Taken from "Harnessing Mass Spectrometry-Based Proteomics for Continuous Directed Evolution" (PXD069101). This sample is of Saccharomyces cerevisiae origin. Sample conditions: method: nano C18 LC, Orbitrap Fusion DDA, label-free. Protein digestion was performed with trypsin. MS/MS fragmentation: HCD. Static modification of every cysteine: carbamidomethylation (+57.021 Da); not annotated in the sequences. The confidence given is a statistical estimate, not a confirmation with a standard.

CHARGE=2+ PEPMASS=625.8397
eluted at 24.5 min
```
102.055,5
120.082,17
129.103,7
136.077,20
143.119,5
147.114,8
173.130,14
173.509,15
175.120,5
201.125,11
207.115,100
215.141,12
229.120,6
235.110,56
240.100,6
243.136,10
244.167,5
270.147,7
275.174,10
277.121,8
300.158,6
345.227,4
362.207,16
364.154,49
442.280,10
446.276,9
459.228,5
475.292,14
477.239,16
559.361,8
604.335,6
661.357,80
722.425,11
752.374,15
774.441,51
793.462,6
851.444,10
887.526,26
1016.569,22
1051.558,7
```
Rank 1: SFELLGELSGAK
Certainty: high
Modifications: none; Cleavages seen: 9 of 11; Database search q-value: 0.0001; Protein's organism: Saccharomyces cerevisiae; Precursor neutral mass: 1249.665 Da; Residues the ladder does not order: S1-F2, G10-A11
Annotation: 102.055 immonium E | 120.082 immonium F | 129.103 y1-H2O | 147.114 y1 | 201.125 y2-NH3 | 207.115 a2 | 215.141 int EL-CO | 235.110 b2 | 243.136 int EL | 275.174 y3 | 277.121 int FE | 300.158 int LGE | 362.207 y4 | 364.154 b3 | 459.228 b4-H2O | 475.292 y5 | 477.239 b4 | 604.335 y6 | 661.357 y7 | 774.441 y8 | 887.526 y9 | 1016.569 y10